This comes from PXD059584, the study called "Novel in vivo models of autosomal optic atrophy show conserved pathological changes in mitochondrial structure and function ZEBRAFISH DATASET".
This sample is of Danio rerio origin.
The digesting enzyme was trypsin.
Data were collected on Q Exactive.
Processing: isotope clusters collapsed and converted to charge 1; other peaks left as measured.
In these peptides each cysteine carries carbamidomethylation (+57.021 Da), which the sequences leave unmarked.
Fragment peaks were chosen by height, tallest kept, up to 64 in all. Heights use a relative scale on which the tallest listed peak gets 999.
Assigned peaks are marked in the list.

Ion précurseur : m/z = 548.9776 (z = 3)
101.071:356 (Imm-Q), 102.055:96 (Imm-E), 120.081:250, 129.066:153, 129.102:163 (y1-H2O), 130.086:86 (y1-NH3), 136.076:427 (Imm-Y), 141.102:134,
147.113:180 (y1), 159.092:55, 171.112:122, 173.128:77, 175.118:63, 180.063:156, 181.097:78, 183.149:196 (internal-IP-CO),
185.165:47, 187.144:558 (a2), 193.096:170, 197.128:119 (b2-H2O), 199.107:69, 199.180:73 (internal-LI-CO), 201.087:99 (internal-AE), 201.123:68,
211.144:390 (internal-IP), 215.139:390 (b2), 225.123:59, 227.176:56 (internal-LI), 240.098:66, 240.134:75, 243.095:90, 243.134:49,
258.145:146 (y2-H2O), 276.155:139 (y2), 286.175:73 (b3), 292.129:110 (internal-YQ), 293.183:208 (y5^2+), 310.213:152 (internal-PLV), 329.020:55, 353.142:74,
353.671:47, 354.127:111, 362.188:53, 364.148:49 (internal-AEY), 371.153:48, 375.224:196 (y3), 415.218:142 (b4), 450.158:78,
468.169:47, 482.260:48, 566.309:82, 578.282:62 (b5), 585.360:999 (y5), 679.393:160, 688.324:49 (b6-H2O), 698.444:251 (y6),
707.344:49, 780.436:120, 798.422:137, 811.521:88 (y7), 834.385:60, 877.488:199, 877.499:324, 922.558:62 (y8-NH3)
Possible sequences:
* TLAEYQQLIPLVEK [99%]
Precursor mass error: -1.5 ppm; Share of listed intensity explained: 63%; Backbone bonds with an ion: 10 of 13; Source protein: Ubiquitin carboxyl-terminal hydrolase (uchl5, Q6NWL6); Residues: 302-315; Taxon: Danio rerio; Measured neutral mass: 1643.911 Da